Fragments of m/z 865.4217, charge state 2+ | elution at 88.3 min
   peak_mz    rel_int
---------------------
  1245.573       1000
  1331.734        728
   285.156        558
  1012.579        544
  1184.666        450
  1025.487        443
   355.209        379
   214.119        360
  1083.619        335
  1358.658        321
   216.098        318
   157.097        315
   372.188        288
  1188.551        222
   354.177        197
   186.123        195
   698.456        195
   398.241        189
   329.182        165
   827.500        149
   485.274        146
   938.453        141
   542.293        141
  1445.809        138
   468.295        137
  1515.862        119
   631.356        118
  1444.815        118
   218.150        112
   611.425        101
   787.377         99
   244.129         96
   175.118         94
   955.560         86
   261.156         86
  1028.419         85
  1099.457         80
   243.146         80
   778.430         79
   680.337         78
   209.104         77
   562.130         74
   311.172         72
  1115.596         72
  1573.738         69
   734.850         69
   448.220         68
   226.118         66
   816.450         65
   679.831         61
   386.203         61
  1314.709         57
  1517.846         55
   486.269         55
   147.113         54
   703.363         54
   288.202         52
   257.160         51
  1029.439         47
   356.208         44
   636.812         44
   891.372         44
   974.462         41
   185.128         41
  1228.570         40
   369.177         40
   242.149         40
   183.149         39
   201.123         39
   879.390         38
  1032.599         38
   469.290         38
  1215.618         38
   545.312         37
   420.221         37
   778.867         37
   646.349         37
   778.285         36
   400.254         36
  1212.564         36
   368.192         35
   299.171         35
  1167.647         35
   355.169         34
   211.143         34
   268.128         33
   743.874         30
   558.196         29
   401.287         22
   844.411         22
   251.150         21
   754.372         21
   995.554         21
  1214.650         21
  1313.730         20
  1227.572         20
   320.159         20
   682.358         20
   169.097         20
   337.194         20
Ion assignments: 147.113 is y(1) +K, 218.150 is y(2) +A, 355.209 is y(3) +H, 468.295 is y(4) +I, 631.356 is y(5) +Y, 778.430 is y(6) +F, 938.453 is y(7) +C(cam), 1025.487 is y(8) +S, 1188.551 is y(9) +Y, 1245.573 is y(10) +G, 1358.658 is y(11) +L, 679.831 is y(11)++, 1573.738 is y(13) +SQ, 787.377 is y(13)++, 157.097 is b(1) +(carb)-I, 244.129 is b(2) +S, 372.188 is b(3) +Q, 485.274 is b(4) +L, 542.293 is b(5) +G, 201.123 is y(2)-NH3, 1227.572 is y(10)-H2O, 734.850 is y(12)-H2O++, 778.867 is y(13)-NH3++, 226.118 is b(2)-H2O, 354.177 is b(3)-H2O, 299.171 is int(QLG), 311.172 is int(SQL-H2O), 329.182 is int(SQL), 386.203 is int(SQLG), 680.337 is y(11)++ iso1
What it could be:
1) (carb)-ISQLGYSC(cam)FYIHAK (confidence 99%)
Mods: carbamylation on the N-terminus and carbamidomethylation on C8; Elemental formula: C79H116N20O22S; Monoisotopic mass: 1728.8294 Da; Source protein: Probable ATP-dependent RNA helicase DDX6 (DDX6, P26196); Taxon: Homo sapiens; Neutral mass: 1728.829 Da
Another precursor seems to contribute: NVAIFTAGQESPIILR, 2+, precursor 864.99. Ions: 175.118 is y(1), 214.119 is b(2), 285.156 is b(3), 288.202 is y(2), 398.241 is b(4), 401.287 is y(3), 545.312 is b(5), 611.425 is y(5), 698.456 is y(6), 827.500 is y(7), 955.560 is y(8), 1012.579 is y(9), 1083.619 is y(10), 1184.666 is y(11), 1331.734 is y(12), 1444.815 is y(13), 1515.862 is y(14)

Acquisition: Organism: Homo sapiens. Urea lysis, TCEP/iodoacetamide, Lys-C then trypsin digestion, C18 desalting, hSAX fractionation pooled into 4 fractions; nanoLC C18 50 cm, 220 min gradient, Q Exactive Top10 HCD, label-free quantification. The sample: strain: NB4; material: cells; medium: RPMI-1640; method: label-free nanoLC-MS/MS, Q Exactive, Top10 HCD. Enzyme used for proteolysis: trypsin. Which fragmentation method? HCD.